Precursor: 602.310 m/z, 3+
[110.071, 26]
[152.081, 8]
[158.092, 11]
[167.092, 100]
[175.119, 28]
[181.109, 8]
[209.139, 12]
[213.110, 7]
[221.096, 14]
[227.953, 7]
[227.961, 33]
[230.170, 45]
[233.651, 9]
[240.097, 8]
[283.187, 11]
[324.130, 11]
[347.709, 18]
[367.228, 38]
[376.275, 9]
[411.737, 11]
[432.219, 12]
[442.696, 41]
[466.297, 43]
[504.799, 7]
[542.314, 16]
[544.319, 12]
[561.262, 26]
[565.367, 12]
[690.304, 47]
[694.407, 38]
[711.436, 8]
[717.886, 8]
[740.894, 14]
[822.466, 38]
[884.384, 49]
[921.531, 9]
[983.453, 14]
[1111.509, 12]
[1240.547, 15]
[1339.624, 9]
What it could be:
1. (tmt)-HVVEQVH(cam)EEQER: 0.90
Calculated mass: 1803.9067 Da; Explained intensity: 68%; Cleavages seen: 10 of 11; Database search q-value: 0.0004; Protein match: Paramyosin, long form (Prm, P35415); Protein positions: 694-705; Precursor neutral mass: 1803.908 Da; Stretches of unproven order: Q10-E11
Explained peaks: y6 884.384; y5 690.304; intact tag 230.170; b2 466.297; y6²⁺ 442.696; b4 694.407; b5 822.466; b1 367.228; y1 175.119; y4 561.262; imm. H 110.071; b4²⁺ 347.709; y9 1240.547; y7 983.453; b3 565.367; y3 432.219; y8 1111.509; y1-NH3 158.092; b3²⁺ 283.187; internal-H(cam)E 324.130; b5²⁺ 411.737; b6 921.531; y10 1339.624; b2²⁺ 233.651

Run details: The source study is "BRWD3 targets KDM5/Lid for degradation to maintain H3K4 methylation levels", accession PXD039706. The sample was obtained from Drosophila melanogaster. Sample conditions: material: embryos; time: 18-24 h after egg laying; extract: anti-HA immunoprecipitation; mixed conditions: BRWD3-HA IP and Oregon-R control IP, 3 replicates each. Protein digestion was performed with trypsin. For these measurements the instrument was Orbitrap Fusion and fragmentation was done by HCD.